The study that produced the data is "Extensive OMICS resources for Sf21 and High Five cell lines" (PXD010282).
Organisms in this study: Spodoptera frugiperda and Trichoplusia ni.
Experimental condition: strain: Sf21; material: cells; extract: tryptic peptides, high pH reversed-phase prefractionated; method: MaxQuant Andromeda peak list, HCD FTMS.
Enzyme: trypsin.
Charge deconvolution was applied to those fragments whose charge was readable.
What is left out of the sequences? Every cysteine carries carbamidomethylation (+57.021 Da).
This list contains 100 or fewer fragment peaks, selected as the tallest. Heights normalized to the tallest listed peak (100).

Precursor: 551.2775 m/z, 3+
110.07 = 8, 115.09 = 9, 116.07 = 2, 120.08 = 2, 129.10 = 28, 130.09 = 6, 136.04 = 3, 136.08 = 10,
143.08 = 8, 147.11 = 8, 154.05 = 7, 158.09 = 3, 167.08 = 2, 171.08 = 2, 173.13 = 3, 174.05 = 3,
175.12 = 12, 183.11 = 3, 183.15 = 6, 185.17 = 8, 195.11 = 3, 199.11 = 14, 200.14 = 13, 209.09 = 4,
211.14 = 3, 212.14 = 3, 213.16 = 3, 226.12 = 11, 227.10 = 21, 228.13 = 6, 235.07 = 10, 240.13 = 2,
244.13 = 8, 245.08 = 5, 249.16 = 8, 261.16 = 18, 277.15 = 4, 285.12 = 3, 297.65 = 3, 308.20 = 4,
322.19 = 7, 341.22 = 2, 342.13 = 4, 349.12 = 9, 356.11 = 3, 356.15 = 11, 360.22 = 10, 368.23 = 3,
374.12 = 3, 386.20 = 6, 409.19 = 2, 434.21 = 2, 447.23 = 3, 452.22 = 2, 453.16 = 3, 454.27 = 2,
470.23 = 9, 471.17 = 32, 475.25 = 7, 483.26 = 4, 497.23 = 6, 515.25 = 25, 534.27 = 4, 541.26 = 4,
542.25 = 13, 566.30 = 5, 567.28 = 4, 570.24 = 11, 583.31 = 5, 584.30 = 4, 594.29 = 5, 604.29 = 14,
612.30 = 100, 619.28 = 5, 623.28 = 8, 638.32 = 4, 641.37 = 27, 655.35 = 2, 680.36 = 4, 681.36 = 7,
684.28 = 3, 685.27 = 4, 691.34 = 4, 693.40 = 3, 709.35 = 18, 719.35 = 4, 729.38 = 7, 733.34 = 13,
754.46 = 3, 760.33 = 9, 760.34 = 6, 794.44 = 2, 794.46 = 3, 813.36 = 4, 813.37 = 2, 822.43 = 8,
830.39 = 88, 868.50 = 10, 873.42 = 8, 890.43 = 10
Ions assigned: 147.11 y1 +K | 261.16 y2 +N | 360.22 y3 +V | 475.25 y4 +D | 604.29 y5 +E | 733.34 y6 +E | 830.39 y7 +P | 143.08 b2 +AA | 386.20 b4 +KD | 515.25 b5 +E | 612.30 b6 +P | 709.35 b7 +P | 822.43 b8 +L | 129.10 y1-H2O | 130.09 y1-NH3 | 244.13 y2-NH3 | 813.36 y7-NH3 | 497.23 b5-H2O | 594.29 b6-H2O | 297.65 b6-H2O 2+ | 115.09 a2 | 584.30 a6 | 681.36 a7 | 794.44 a8 | 183.15 int(PL-CO) | 195.11 int(PP) | 199.11 int(EP-CO) | 200.14 int(AK) | 209.09 int(EP-H2O) | 211.14 int(PL) | 227.10 int(EP) | 245.08 int(DE) | 308.20 int(PPL) | 342.13 int(DEP) | 356.11 int(EED-H2O) | 356.15 int(PEE) | 374.12 int(EED) | 470.23 int(KDEP) | 471.17 int(PEED) | 570.24 int(PEEDV) | 684.28 int(PEEDVN)
Candidate peptides:
1) AAKDEPPLPEEDVNK | firm
Elemental formula: C71H114N18O27
Error: +0.4 ppm
Bonds covered: 12 of 14
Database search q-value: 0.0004
Measured neutral mass: 1650.811 Da
Residues whose order the peaks leave open: K3-D4